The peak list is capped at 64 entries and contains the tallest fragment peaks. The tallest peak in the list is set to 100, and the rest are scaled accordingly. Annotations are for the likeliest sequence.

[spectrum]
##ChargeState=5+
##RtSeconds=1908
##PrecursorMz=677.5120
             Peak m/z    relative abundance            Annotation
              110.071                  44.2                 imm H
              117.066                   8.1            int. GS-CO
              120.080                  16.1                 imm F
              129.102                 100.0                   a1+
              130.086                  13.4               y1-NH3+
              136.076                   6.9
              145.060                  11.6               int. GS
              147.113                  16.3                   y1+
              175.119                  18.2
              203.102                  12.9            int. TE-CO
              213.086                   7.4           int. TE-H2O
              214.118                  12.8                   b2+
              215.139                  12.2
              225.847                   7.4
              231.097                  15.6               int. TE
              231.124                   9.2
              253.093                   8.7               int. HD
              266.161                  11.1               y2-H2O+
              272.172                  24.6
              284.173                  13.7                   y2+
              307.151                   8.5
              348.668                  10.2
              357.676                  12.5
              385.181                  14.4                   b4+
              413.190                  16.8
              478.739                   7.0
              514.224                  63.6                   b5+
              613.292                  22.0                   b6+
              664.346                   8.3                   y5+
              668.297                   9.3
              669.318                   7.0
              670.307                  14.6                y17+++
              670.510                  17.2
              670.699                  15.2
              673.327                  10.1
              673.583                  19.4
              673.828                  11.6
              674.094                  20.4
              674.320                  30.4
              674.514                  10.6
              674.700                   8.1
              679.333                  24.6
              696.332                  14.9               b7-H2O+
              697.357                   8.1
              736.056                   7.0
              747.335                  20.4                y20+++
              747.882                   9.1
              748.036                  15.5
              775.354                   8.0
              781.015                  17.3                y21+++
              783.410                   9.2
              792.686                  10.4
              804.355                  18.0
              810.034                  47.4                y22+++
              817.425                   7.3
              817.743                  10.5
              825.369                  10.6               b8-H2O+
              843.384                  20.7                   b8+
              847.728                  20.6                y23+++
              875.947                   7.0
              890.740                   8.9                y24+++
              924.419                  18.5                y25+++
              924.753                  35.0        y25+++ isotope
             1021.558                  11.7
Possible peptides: {"[+57.0215]-VGGNEVTELSTGSSGHDSSLFEDKNDHDKHK": 0.40}
Observed mass: 3382.524 Da

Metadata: Taxonomy: Homo sapiens. Experimental condition: strain: Expi293F; material: purified recombinant PBAF complex bound to acetylated nucleosome; treatment: DSS cross-linking with ADP-BeF3. Peptides were produced with trypsin as the protease. Spectra were recorded on Q Exactive using HCD fragmentation.